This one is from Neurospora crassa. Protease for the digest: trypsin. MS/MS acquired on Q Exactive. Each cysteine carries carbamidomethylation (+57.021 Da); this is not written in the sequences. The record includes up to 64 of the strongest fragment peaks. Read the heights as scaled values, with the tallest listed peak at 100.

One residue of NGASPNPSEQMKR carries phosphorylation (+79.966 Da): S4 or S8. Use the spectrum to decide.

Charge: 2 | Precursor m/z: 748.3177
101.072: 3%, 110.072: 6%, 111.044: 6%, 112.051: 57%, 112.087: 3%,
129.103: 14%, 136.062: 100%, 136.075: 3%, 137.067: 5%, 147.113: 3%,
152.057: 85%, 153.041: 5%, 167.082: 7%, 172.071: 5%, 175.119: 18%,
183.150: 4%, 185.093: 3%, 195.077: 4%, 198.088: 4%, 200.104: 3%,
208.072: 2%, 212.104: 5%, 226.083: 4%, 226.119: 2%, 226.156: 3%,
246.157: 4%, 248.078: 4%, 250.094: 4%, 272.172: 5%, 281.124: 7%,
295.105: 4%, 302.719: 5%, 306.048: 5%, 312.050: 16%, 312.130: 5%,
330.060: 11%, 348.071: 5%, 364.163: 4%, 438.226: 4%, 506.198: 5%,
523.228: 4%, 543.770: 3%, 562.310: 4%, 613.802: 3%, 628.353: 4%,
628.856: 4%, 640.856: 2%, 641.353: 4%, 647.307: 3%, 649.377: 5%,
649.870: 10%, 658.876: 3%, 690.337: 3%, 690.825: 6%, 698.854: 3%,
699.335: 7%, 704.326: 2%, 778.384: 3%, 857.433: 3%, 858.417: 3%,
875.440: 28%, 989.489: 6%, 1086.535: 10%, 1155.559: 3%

For y7 at 875.440, y8 at 989.489 and y9 at 1086.535, S4 gives a match and placement on S8 gives none. Site assignment: S4 (NGAS[Phospho]PNPSEQMKR).

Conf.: 90%
Annotation: 101.072 is immonium Q, 112.087 is immonium R-NH3, 172.071 is b2, 175.119 is y1, 226.083 is b3-NH3, 312.130 is b4-H3PO4, 438.226 is y7++, 523.228 is b6-H3PO4, 543.770 is y9++, 562.310 is y4, 613.802 is y11-H3PO4++, 699.335 is precursor-H3PO4++, 778.384 is y6, 857.433 is y7-H2O, 858.417 is y7-NH3, 875.440 is y7, 989.489 is y8, 1086.535 is y9, 1155.559 is y10-H3PO4